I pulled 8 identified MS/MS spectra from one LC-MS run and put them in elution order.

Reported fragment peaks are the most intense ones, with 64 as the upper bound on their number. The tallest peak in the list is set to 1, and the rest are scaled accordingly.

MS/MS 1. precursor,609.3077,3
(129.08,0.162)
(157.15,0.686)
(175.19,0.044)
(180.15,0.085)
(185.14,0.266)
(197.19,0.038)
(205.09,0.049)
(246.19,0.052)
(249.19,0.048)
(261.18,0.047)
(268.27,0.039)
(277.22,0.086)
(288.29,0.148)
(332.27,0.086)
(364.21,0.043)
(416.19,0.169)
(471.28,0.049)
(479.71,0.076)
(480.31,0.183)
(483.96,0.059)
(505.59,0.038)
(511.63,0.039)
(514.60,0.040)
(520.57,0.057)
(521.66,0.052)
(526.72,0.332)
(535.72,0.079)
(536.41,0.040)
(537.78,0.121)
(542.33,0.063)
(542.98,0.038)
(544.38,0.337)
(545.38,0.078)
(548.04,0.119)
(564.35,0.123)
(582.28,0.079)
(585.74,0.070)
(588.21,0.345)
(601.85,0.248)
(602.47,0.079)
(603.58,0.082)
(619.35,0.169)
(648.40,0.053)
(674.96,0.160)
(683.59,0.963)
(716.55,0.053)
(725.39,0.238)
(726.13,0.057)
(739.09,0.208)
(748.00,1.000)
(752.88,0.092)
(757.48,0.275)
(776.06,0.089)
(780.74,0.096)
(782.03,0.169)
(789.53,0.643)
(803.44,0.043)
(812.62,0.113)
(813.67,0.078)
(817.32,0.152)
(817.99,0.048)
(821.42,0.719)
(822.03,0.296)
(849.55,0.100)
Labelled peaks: 129.08 -> y1-H2O, 157.15 -> a2, 185.14 -> b2, 332.27 -> b3, 416.19 -> y3, 479.71 -> y8++, 544.38 -> y9++, 548.04 -> y13+++, 601.85 -> y10++, 683.59 -> y11++, 739.09 -> b6 or y12-H2O++, 748.00 -> y12++, 821.42 -> y13++
Rank 1: ALM(ox)EYDESLRGELRK
Assignment confidence: confident
Formula: C77H128N22O27S
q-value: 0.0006

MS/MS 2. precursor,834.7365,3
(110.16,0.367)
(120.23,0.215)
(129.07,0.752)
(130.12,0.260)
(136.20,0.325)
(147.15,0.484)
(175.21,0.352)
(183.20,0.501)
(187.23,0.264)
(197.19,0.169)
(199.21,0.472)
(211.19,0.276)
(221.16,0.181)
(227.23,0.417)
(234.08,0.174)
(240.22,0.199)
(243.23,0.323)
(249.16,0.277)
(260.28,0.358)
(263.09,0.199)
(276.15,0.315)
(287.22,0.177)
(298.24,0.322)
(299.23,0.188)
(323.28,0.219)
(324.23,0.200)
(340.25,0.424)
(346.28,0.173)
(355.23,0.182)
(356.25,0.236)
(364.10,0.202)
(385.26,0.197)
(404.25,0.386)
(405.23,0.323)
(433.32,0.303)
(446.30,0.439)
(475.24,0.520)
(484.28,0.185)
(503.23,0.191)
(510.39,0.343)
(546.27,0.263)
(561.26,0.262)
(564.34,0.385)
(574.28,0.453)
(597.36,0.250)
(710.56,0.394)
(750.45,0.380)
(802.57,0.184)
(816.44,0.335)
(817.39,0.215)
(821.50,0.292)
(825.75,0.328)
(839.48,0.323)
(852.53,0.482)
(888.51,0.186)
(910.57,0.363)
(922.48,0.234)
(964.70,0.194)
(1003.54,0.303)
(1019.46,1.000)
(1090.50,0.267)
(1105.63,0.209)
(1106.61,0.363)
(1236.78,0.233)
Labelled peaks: 175.21 -> y1, 276.15 -> b2, 404.25 -> b3, 475.24 -> b4, 510.39 -> y10++, 564.34 -> y5, 574.28 -> b5, 750.45 -> y7, 821.50 -> y8, 910.57 -> b8-H2O, 922.48 -> y9, 1019.46 -> y10, 1090.50 -> y11
Rank 1: M(ox)QQAVPEKELLEAPTAGEGATC(cam)R
Assignment confidence: confident
Formula: C103H172N30O38S2
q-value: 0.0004

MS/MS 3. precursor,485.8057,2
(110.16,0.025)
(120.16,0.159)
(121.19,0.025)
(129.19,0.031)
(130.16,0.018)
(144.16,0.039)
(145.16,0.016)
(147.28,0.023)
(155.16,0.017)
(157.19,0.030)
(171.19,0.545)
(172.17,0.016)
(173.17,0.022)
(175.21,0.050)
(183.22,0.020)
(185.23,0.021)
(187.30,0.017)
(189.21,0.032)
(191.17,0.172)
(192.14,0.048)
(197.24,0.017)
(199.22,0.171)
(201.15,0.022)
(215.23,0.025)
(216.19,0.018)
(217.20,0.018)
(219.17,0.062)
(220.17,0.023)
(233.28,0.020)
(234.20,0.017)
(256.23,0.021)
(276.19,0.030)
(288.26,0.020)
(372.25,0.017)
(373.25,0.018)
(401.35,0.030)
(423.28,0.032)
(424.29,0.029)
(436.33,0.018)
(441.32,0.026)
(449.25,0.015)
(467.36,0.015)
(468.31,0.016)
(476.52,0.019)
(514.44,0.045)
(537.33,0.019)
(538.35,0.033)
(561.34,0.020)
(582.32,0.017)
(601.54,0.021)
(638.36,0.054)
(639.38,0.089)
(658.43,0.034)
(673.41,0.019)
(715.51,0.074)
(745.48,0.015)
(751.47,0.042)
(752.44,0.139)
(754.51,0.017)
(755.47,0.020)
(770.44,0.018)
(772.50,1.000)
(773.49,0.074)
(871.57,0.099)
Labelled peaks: 157.19 -> y1-H2O, 171.19 -> a2, 175.21 -> y1, 199.22 -> b2, 256.23 -> b3, 288.26 -> y2, 401.35 -> y3, 514.44 -> y4, 601.54 -> y5, 658.43 -> y6, 715.51 -> y7, 772.50 -> y8, 773.49 -> y8 iso1, 871.57 -> y9
Rank 1: VVGGGSLLLR
Assignment confidence: confident
Formula: C43H79N13O12
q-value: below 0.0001
From protein: Putative virion structural protein 25 (SPN3US_0258, G5DF01)

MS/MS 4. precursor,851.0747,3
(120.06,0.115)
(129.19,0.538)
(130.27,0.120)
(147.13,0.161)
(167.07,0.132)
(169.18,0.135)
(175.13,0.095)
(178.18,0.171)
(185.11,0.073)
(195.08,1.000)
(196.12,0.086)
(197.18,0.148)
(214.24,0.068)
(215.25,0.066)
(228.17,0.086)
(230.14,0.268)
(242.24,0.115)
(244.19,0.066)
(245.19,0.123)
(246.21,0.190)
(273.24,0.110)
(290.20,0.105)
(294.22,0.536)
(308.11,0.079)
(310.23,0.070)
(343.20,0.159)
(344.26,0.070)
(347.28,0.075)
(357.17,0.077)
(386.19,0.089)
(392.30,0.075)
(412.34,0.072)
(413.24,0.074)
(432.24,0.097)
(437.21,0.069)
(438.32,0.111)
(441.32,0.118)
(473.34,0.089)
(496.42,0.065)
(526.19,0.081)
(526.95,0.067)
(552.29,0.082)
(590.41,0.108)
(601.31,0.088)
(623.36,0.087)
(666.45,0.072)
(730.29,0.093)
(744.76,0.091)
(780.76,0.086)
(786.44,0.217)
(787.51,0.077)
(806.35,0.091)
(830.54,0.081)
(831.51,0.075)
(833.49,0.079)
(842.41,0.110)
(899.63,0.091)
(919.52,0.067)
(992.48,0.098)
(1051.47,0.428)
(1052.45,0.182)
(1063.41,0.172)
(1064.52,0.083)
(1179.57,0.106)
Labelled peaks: 120.06 -> imm. F, 129.19 -> y1-H2O, 147.13 -> y1, 167.07 -> a2, 195.08 -> b2, 228.17 -> y2-H2O, 246.21 -> y2, 290.20 -> y5++, 294.22 -> b3, 357.17 -> y3-H2O, 413.24 -> a4, 432.24 -> y4, 441.32 -> b4, 590.41 -> y10++, 601.31 -> b5, 666.45 -> y6, 730.29 -> b6, 744.76 -> y13++, 786.44 -> y20+++, 992.48 -> b8, 1051.47 -> y9, 1052.45 -> y9 iso1, 1063.41 -> b9, 1064.52 -> b9 iso1, 1179.57 -> y10
Rank 1: GHVFC(cam)EFDAPVIKPC(cam)QSFGEVK
Assignment confidence: confident
Formula: C115H171N29O33S2
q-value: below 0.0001
From protein: Uncharacterized protein (SPN3US_0117, G5DEL0)

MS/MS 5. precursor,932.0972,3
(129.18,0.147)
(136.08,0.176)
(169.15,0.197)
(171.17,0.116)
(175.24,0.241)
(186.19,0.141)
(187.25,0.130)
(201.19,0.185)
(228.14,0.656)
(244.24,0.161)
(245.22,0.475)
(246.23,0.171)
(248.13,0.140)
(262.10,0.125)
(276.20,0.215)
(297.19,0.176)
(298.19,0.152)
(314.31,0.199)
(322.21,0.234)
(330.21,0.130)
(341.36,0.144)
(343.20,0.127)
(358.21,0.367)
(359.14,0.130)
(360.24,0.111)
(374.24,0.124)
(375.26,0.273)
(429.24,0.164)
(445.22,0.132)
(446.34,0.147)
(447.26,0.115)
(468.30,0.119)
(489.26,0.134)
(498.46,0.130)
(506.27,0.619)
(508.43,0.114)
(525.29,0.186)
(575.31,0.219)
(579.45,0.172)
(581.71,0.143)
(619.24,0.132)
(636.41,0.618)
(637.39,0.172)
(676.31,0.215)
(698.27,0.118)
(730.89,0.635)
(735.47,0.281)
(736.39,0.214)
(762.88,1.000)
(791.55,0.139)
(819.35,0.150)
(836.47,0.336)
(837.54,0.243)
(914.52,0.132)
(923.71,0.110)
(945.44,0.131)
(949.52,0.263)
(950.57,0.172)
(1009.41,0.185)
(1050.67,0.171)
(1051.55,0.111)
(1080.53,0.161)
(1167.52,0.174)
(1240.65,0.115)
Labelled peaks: 136.08 -> imm. Y, 175.24 -> y1, 248.13 -> a2, 276.20 -> b2, 322.21 -> y2, 358.21 -> b3-NH3, 359.14 -> b3-NH3 iso1, 375.26 -> b3, 429.24 -> b4-NH3, 446.34 -> b4, 508.43 -> y4, 579.45 -> y5, 636.41 -> y6, 637.39 -> y6 iso1, 735.47 -> y7, 836.47 -> y8, 914.52 -> b16-H2O++, 923.71 -> b16++, 949.52 -> y9, 950.57 -> y9 iso1, 1050.67 -> y10
Rank 1: QFVAC(cam)QM(ox)TPAQYDSTTLTVGAGEFR
Assignment confidence: confident
Formula: C120H184N32O41S2
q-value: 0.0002

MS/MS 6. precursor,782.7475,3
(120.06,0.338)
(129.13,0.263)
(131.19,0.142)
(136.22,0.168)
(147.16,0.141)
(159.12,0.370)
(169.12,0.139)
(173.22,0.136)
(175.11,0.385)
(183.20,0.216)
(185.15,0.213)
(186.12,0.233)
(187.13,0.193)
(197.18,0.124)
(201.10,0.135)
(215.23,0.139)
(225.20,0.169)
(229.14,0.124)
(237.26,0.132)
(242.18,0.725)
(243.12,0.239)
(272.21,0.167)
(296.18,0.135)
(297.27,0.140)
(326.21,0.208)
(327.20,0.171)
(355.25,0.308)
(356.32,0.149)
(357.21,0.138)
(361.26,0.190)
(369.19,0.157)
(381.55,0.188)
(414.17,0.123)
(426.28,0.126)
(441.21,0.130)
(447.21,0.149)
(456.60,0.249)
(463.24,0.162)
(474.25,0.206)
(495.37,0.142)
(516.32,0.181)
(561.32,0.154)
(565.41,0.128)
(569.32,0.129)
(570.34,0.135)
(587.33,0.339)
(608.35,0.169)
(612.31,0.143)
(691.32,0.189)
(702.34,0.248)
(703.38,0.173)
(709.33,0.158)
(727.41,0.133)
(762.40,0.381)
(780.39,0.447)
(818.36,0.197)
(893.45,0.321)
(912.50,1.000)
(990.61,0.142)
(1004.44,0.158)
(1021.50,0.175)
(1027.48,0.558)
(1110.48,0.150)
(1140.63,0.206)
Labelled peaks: 175.11 -> y1, 355.25 -> b6++, 361.26 -> y3, 447.21 -> b8++, 474.25 -> y4, 569.32 -> y5-H2O, 570.34 -> y5-NH3, 587.33 -> y5, 608.35 -> b5, 691.32 -> b6-H2O, 702.34 -> y6, 709.33 -> b6, 727.41 -> y13++, 762.40 -> b7-H2O, 780.39 -> b7, 893.45 -> b8, 912.50 -> y8, 1021.50 -> b9, 1027.48 -> y9, 1140.63 -> y10
Rank 1: VHEELTALQGQIDPLDIIADR
Assignment confidence: confident
Formula: C102H168N28O35
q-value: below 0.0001

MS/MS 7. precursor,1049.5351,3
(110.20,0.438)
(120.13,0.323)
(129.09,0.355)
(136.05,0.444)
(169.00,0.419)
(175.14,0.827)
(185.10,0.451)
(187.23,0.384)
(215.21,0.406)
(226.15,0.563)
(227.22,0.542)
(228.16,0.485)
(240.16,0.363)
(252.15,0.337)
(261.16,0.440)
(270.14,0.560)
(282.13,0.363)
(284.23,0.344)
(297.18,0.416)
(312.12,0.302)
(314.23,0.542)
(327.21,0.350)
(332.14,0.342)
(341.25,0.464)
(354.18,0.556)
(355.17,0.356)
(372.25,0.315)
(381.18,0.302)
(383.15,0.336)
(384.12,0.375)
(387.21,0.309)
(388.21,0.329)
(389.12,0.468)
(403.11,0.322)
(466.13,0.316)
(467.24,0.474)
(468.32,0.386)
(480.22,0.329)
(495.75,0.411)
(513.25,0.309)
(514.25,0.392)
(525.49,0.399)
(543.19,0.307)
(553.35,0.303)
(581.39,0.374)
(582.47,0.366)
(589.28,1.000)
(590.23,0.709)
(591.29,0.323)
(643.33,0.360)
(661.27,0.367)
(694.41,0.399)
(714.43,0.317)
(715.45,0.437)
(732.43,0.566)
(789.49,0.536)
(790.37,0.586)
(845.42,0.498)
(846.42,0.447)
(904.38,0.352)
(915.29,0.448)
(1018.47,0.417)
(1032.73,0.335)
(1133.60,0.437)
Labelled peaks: 110.20 -> imm. H, 120.13 -> imm. F, 175.14 -> y1, 332.14 -> b3, 553.35 -> b10++, 589.28 -> y5, 661.27 -> b6, 732.43 -> b7, 789.49 -> y7, 845.42 -> b8, 904.38 -> y8
Rank 1: GHHTDIAIIM(ox)GLAGNEPATVDIDSIPGFIR
Assignment confidence: probable
Formula: C138H220N38O44S
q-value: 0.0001

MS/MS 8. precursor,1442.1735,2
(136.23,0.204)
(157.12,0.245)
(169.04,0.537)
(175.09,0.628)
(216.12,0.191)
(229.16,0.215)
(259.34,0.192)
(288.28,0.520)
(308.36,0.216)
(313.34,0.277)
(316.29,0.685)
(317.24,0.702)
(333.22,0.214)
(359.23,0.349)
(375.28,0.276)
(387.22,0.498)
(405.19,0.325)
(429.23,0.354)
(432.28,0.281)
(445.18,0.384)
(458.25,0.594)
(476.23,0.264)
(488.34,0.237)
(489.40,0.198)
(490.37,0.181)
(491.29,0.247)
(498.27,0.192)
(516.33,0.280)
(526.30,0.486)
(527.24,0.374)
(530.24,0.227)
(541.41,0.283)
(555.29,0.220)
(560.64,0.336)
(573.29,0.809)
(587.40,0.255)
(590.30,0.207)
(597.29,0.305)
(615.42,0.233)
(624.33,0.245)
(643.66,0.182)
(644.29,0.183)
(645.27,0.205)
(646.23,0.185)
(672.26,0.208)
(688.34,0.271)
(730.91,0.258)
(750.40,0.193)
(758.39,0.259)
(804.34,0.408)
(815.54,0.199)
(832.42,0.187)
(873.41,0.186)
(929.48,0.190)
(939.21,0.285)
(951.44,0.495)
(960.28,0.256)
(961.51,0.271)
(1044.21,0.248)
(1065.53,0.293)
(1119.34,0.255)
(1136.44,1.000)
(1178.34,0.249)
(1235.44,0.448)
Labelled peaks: 136.23 -> imm. Y, 157.12 -> y1-H2O, 175.09 -> y1, 229.16 -> b2, 317.24 -> y3, 432.28 -> y4, 516.33 -> a5, 526.30 -> b5-H2O, 587.40 -> a6, 597.29 -> b6-H2O, 615.42 -> b6, 672.26 -> y6-H2O, 804.34 -> y7, 951.44 -> y8, 1065.53 -> y9, 1136.44 -> y10, 1235.44 -> y11
Rank 1: EVPAFAADANGYLDTLVANFNEEDAAR
Assignment confidence: probable
Formula: C126H187N33O45
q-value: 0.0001

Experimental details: This sample is of Salmonella phage SPN3US origin. Proteins were subjected to digestion with trypsin. Instrument used: Orbitrap Fusion Lumos. Expect fragment mass errors of up to 0.5 m/z.